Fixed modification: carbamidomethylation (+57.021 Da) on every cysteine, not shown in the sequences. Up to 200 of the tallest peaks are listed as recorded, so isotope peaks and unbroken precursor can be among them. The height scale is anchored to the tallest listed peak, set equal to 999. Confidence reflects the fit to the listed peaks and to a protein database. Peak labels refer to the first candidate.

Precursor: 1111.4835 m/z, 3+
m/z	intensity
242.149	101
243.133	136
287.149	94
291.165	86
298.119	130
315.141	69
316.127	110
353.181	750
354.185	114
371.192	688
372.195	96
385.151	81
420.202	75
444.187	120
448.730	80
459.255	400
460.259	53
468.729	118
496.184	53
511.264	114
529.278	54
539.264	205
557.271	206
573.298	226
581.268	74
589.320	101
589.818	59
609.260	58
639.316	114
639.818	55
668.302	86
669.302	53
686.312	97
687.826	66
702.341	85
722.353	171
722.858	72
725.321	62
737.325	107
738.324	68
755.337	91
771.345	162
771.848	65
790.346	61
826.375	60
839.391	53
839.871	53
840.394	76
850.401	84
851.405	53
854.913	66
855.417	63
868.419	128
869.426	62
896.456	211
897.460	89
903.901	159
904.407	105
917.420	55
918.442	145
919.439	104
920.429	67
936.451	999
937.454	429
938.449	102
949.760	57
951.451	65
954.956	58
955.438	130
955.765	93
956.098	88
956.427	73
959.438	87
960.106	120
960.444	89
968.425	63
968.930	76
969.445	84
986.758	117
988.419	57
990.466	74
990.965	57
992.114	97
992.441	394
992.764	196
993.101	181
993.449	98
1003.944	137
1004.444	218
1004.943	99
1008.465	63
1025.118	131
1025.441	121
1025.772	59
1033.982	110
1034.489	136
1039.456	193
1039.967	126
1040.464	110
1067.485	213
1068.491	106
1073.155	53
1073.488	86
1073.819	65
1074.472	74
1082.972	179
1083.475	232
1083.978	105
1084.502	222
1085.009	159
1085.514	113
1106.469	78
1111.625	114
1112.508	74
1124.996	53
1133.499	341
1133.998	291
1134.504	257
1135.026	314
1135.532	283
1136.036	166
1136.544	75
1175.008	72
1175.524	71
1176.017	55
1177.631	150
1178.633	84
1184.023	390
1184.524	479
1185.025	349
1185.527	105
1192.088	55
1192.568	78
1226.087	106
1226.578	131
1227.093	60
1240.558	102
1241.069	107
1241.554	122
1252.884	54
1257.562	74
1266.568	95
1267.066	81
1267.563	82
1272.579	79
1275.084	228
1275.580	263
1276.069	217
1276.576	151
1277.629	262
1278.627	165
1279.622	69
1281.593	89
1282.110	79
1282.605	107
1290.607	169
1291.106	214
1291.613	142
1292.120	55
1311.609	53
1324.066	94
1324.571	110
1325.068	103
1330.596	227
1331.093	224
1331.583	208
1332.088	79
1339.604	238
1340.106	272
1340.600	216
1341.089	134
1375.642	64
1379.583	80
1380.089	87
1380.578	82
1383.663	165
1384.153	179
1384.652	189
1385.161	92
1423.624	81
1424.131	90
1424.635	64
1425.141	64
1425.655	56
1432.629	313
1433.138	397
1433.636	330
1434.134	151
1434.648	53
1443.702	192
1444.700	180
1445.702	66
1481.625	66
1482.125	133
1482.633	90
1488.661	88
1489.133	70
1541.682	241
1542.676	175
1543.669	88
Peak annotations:
y9: 936.451
b3-H2O: 353.181
b3: 371.192
y23(2+) iso1: 1184.524
y9 iso1: 937.454
y5: 459.255
y27-H3PO4(2+) iso1: 1433.138
y23(2+): 1184.023
y23(2+) iso2: 1185.025
y27-H3PO4(2+) iso2: 1433.636
y23-H3PO4(2+): 1135.026
y27-H3PO4(2+): 1432.629
y23-H3PO4(2+) iso1: 1135.532
y26-H3PO4(2+) iso1: 1340.106
y25-H3PO4(2+) iso1: 1275.580
y12: 1277.629
y14: 1541.682
y26-H3PO4(2+): 1339.604
y21(2+) iso1: 1083.475
y25-H3PO4(2+): 1275.084
y6: 573.298
y19(2+) iso1: 1004.444
y25-H3PO4(2+) iso2: 1276.069
y26-H3PO4(2+) iso2: 1340.600
b4: 557.271
b4-H2O: 539.264
y20(2+): 1039.456
y14-H3PO4: 1443.702
y14-H3PO4 iso1: 1444.700
y21(2+): 1082.972
y14 iso1: 1542.676
y14-H3PO4(2+): 722.353
y23-H3PO4(2+) iso2: 1136.036
y12 iso1: 1278.627
y14(2+): 771.345
y17(2+): 903.901
y25-H3PO4(2+) iso3: 1276.576
y27-H3PO4(2+) iso3: 1434.134
y9-H2O: 918.442
y19(2+): 1003.944
b2: 243.133
y21-H3PO4(2+) iso1: 1034.489
y26-H3PO4(2+) iso3: 1341.089
y27(2+) iso1: 1482.125
int(WE-H2O): 298.119
b7-H3PO4: 868.419
y20(2+) iso1: 1039.967
y24(2+) iso2: 1241.554
int(QWE): 444.187
y9(2+): 468.729
b3-H2O iso1: 354.185
y12(2+): 639.316
y21-H3PO4(2+): 1033.982
int(WE): 316.127
y20(2+) iso2: 1040.464
y25(2+) iso1: 1324.571
y24(2+) iso1: 1241.069
y23(2+) iso3: 1185.527
y21(2+) iso2: 1083.978
y17(2+) iso1: 904.407
y9-H2O iso1: 919.439
y25(2+) iso2: 1325.068
y9 iso2: 938.449
y24(2+): 1240.558
int(IQ): 242.149
y19(2+) iso2: 1004.943
b5: 686.312
b3 iso1: 372.195
y25(2+): 1324.066
y6(2+): 287.149
b6-H3PO4: 755.337
y27(2+) iso2: 1482.633
y14 iso2: 1543.669
b5-H2O: 668.302
y3: 291.165
y7: 702.341
y18(2+) iso2: 969.445
b12-H2O iso1: 1380.578
b12-H2O: 1379.583
y18(2+) iso1: 968.930
y8(2+): 420.202
y23-H3PO4(2+) iso3: 1136.544
y21-NH3(2+): 1074.472
y20-H3PO4(2+): 990.466
y23-H2O(2+): 1175.008
y14-H3PO4(2+) iso1: 722.858
y23-H2O(2+) iso1: 1175.524
y12 iso2: 1279.622
int(QW): 315.141
y9-H2O iso2: 920.429
y14-H3PO4 iso2: 1445.702
y27(2+): 1481.625
y17-H3PO4(2+): 854.913
y14(2+) iso1: 771.848
y18(2+): 968.425
y17-H3PO4(2+) iso1: 855.417
b7-H3PO4 iso1: 869.426
y19-H3PO4(2+): 954.956
y20-H3PO4(2+) iso1: 990.965
y23-H2O(2+) iso2: 1176.017
y12(2+) iso1: 639.818
a4: 529.278
y5 iso1: 460.259
b5-H2O iso1: 669.302
y15(2+): 839.871
y8: 839.391
Candidate: EIQWES[Phospho]LTTSAAEGAHPS[Phospho]PLMPHENPASGK
Assignment confidence: 95%
Alternative assignments: nothing close
Mass error: +0.9 ppm
Intensity explained: 63%
Bond coverage: 20 of 29
Taxon: Homo sapiens
Observed mass: 3331.429 Da

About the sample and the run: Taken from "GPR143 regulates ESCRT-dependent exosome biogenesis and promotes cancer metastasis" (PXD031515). Species sampled: Homo sapiens. The data come from Q Exactive.